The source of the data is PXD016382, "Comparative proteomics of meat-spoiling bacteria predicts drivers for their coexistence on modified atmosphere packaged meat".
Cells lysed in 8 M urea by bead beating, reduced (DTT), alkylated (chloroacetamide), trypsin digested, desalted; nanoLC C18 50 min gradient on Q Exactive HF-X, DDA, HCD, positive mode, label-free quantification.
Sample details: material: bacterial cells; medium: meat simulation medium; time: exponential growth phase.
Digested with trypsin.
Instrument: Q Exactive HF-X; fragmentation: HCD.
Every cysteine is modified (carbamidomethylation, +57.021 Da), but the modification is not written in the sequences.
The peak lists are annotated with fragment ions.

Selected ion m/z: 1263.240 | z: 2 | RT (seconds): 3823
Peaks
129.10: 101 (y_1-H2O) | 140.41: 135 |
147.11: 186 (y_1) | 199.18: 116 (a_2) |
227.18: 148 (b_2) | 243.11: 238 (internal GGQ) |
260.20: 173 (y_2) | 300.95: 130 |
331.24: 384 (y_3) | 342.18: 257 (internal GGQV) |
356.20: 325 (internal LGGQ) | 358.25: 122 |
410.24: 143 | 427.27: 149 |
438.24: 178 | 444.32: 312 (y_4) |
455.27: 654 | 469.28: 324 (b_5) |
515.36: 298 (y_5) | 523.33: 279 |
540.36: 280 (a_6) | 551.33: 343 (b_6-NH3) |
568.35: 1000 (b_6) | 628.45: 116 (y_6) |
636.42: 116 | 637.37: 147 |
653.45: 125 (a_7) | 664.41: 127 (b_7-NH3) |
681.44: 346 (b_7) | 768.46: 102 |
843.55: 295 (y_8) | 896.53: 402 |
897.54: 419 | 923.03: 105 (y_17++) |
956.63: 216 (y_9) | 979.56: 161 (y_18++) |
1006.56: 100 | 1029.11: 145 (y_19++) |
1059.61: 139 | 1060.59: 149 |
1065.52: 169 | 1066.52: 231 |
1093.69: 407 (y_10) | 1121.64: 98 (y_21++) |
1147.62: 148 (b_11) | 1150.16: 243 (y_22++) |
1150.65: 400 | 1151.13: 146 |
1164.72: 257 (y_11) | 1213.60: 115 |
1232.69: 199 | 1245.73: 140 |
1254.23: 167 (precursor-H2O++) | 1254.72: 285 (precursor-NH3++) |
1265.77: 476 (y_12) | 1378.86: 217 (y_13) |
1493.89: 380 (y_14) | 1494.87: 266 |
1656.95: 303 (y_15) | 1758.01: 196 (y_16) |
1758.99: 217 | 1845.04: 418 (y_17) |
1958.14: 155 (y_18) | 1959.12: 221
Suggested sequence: ILGGQVLSTYDITAHINTLALAIK
Confidence: 99%
Elemental formula: C115H193N29O34; Share of listed intensity explained: 64%; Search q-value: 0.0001; Measured neutral mass: 2524.465 Da; Order not shown by the fragments: G4-Q5, N17-T18